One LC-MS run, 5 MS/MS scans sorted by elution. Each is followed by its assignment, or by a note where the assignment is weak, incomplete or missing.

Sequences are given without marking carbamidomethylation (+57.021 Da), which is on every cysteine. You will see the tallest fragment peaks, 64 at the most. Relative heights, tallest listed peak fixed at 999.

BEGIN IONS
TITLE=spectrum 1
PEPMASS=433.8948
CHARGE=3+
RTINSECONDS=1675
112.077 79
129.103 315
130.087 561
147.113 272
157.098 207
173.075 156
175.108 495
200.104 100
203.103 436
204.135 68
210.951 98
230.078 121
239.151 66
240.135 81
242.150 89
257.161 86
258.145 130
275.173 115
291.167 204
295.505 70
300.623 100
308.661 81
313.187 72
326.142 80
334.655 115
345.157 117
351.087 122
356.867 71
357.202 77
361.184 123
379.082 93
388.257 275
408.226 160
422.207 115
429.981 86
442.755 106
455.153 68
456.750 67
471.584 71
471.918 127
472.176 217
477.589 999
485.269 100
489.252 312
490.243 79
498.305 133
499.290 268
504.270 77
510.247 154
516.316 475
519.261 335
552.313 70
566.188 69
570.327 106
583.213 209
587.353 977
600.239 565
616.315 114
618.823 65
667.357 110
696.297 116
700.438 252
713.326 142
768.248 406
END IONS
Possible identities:
  NN(deam)NQQLAQLQK	tentative, 55%
  N(deam)NNQQLAQLQK	tentative, 40%
Localization is not certain.
Taxon: Homo sapiens
Fragment annotation under the best match:
587.353 y5
600.239 b5
130.087 y1-NH3
516.316 y4
129.103 y1-H2O
388.257 y3
147.113 y1
499.290 y4-NH3
700.438 y6
472.176 b4
583.213 b5-NH3
713.326 b6
498.305 y4-H2O
258.145 y2-NH3
230.078 b2
696.297 b6-NH3
275.173 y2
570.327 y5-NH3
257.161 y2-H2O
313.187 internal-QLA
455.153 b4-NH3

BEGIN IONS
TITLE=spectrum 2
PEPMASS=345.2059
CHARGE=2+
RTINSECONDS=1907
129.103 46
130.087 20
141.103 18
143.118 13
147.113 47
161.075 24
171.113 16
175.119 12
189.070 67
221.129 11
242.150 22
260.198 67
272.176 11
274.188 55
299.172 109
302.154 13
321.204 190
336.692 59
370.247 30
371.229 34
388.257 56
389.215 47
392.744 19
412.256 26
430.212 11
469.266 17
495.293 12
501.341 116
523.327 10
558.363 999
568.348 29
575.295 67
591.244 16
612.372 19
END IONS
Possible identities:
  MGIQLK	firm, 99%
Molecular formula: C30H56N8O8S
Bonds covered: 5 of 5
Taxon: Homo sapiens
Fragment annotation:
558.363 y5
501.341 y4
299.172 internal-GIQ
189.070 b2
260.198 y2
336.692 precursor-NH3++
388.257 y3
147.113 y1
129.103 y1-H2O
371.229 y3-NH3
370.247 y3-H2O
412.256 internal-GIQL
161.075 a2
242.150 internal-IQ
130.087 y1-NH3
171.113 internal-GI
302.154 b3
143.118 internal-GI-CO
430.212 b4

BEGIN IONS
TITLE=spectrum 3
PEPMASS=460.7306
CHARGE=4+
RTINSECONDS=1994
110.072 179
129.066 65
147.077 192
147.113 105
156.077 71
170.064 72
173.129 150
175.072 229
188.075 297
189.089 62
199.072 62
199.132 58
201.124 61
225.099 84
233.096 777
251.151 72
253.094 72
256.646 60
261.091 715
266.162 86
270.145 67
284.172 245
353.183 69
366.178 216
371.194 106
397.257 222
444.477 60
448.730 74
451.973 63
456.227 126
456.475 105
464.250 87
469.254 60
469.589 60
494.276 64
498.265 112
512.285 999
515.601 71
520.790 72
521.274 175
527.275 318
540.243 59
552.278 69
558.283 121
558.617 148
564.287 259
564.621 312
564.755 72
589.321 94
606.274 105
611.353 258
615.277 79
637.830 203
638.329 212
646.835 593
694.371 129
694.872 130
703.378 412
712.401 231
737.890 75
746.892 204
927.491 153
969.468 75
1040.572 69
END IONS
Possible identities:
  MESSIN(deam)HISQTVDIHK	firm, 99%
Molecular formula: C77H126N22O28S
Bonds covered: 13 of 15
Fragment annotation:
512.285 y4
233.096 a2
261.091 b2
646.835 y11++
703.378 y12++
527.275 y14+++
611.353 y5
284.172 y2
712.401 y6
175.072 internal-SS
397.257 y3
366.178 internal-IN(deam)H
638.329 y11-H2O++ 13C
746.892 y13++
637.830 y11-H2O++
147.077 internal-SS-CO
110.072 immonium H
927.491 y8
173.129 internal-SI-CO
694.872 y12-H2O++ 13C
694.371 y12-H2O++
456.227 precursor-H2O++++
498.265 y13+++
147.113 y1
456.475 precursor-NH3++++
606.274 b11-H2O++
589.321 y10++
464.250 y8++
266.162 y2-H2O
225.099 internal-N(deam)H-CO
615.277 b11++
737.890 y13-H2O++
564.755 b10++
253.094 internal-N(deam)H
520.790 y9++
251.151 internal-HI
1040.572 y9
494.276 y4-H2O
201.124 internal-SI
256.646 y4++
469.589 y12+++ 13C
469.254 y12+++
199.132 y3++

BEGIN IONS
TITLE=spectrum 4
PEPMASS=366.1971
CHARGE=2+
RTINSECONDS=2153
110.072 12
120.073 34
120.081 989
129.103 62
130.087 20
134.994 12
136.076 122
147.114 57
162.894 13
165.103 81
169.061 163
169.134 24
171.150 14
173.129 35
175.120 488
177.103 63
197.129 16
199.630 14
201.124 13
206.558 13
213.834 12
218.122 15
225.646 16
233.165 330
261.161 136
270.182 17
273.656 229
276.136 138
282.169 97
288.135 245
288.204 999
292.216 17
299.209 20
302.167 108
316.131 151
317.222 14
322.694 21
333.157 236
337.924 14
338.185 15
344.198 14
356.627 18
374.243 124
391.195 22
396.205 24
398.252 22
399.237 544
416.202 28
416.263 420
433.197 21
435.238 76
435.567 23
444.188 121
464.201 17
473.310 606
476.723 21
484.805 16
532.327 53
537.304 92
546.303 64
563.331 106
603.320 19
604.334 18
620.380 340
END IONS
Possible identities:
  (pyro)-QGFQLR	good, 85%
Molecular formula: C33H50N10O9
Bonds covered: 4 of 5
Taxon: Homo sapiens
Fragment annotation:
288.204 y2
120.081 immonium F
399.237 y3-NH3
175.120 y1
416.263 y3
288.135 a3
333.157 internal-GFQ
273.656 y4-NH3++
169.061 b2
316.131 b3
276.136 internal-FQ
444.188 b4
302.167 y5-NH3++
563.331 y4
282.169 y4++
546.303 y4-NH3
398.252 y3-H2O
603.320 y5-NH3

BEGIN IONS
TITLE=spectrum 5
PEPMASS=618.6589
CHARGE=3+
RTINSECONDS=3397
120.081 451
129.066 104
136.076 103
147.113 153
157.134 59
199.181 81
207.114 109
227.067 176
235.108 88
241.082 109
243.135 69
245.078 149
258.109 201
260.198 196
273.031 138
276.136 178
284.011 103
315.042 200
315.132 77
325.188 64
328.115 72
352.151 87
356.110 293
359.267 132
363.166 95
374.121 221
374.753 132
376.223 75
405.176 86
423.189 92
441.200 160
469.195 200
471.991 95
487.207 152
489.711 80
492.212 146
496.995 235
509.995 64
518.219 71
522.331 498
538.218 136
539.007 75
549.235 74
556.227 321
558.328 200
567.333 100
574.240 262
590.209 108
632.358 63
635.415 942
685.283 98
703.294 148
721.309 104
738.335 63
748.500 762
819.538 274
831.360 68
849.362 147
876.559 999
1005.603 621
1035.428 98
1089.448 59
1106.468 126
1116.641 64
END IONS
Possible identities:
  EDELSFQEGAIIYVIK	firm, 99%
Molecular formula: C85H132N18O28
Bonds covered: 14 of 15
Taxon: Homo sapiens
Fragment annotation:
876.559 y8
635.415 y5
748.500 y6
1005.603 y9
522.331 y4
120.081 immonium F
556.227 b5-H2O
356.110 b3-H2O
819.538 y7
574.240 b5
374.121 b3
258.109 internal-QE
469.195 b4-H2O
558.328 y10-H2O++
260.198 y2
276.136 internal-FQ
227.067 b2-H2O
147.113 y1
487.207 b4
245.078 b2
703.294 b6-H2O
849.362 b7
492.212 internal-SFQE
374.753 y6++
359.267 y3
1106.468 b10
207.114 internal-SF-CO
129.066 internal-GA
721.309 b6
136.076 immonium Y
567.333 y10++
1035.428 b9
363.166 internal-SFQ
235.108 internal-SF
405.176 internal-FQE
315.132 internal-QEG
376.223 internal-IYV
243.135 internal-EL
831.360 b7-H2O
1116.641 y10-NH3
632.358 y11-NH3++
1089.448 b10-NH3

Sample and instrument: The sample comes from Homo sapiens. Digestion protease: trypsin. How were the ions fragmented? By HCD.